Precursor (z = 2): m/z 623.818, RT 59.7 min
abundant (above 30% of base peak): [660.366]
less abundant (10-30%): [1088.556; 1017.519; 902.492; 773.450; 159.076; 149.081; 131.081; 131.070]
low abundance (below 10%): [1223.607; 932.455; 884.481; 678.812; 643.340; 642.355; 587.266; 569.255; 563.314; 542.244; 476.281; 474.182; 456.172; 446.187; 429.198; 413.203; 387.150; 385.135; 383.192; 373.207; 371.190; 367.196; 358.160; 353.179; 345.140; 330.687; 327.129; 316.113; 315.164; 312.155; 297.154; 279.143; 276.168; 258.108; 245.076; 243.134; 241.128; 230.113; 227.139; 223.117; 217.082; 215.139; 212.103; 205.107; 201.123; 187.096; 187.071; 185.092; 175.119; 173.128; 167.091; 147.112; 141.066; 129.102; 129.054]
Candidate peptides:
1. SAADELPSSITR | 99%
Monoisotopic mass: 1245.6201 Da
Cleavages seen: 9 of 11
Neutral mass: 1245.621 Da
Order not shown by the fragments: S1-A2, S9-I10
Marked peaks: {"y1": 175.119, "y2": 276.168, "y4": 476.281, "y5": 563.314, "y6": 660.366, "y6²⁺": 330.687, "y7": 773.450, "y8": 902.492, "y9": 1017.519, "y10": 1088.556, "b2": 159.076, "b3": 230.113, "b4": 345.140, "b5": 474.182, "b6": 587.266, "y6-H2O": 642.355, "y6-NH3": 643.340, "y8-H2O": 884.481, "b2-H2O": 141.066, "b3-H2O": 212.103, "b4-H2O": 327.129, "b5-H2O": 456.172, "b6-H2O": 569.255, "a2": 131.081, "a5": 446.187, "internal-SI-CO": 173.128, "internal-PS": 185.092, "internal-AD": 187.071, "internal-SI": 201.123, "internal-IT": 215.139, "internal-DE-CO": 217.082, "internal-EL": 243.134, "internal-DE": 245.076, "internal-AAD": 258.108, "internal-ADE": 316.113, "internal-DEL": 358.160, "internal-AADE": 387.150, "internal-ADEL": 429.198}

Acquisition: The sample derives from Marchantia polymorpha. Proteins were cut into peptides with trypsin. The instrument in this experiment was Orbitrap Exploris 480; ions were fragmented by HCD.